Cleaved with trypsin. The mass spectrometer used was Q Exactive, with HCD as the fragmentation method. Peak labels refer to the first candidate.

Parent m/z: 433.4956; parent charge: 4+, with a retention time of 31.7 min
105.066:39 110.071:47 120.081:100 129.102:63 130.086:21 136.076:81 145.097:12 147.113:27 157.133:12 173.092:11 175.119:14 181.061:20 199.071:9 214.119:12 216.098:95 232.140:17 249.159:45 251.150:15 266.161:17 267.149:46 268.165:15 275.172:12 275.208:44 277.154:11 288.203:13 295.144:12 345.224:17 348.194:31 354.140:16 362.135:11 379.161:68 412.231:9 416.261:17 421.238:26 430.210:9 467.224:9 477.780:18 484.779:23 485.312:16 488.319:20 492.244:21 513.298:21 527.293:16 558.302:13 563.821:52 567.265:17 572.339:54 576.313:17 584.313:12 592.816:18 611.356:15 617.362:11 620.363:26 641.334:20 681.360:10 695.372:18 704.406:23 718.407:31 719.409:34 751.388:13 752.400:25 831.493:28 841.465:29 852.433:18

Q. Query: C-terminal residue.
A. Residue: lysine (K).

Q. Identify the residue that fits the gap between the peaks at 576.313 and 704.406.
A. With a residue mass of 128.095, lysine (K) matches the gap of 128.093.

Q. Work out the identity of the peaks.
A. b2 at 216.10, immonium Y at 136.08, b3 at 379.16, y1-H2O at 129.10, y9^2 at 563.82, immonium H at 110.07, internal YL-CO at 249.16, y2 at 275.21, y6 at 841.47, y1 at 147.11, y6^2 at 421.24, y10^2 at 620.36, y5 at 704.41, b4 at 492.24, y8^2 at 513.30, y1-NH3 at 130.09, y7^2 at 477.78, internal HK at 266.16, y4 at 576.31, internal HKWD at 567.27, y10-H2O^2 at 611.36, internal IH at 251.15, y4-H2O at 558.30, internal TA-CO at 145.10, internal YL at 277.15, internal TA at 173.09, b3-NH3 at 362.14, internal KWD at 430.21, b2-NH3 at 199.07, y6-H2O^2 at 412.23

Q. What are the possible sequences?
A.
* SQYLLTAIHKWDKK: almost certain, 99%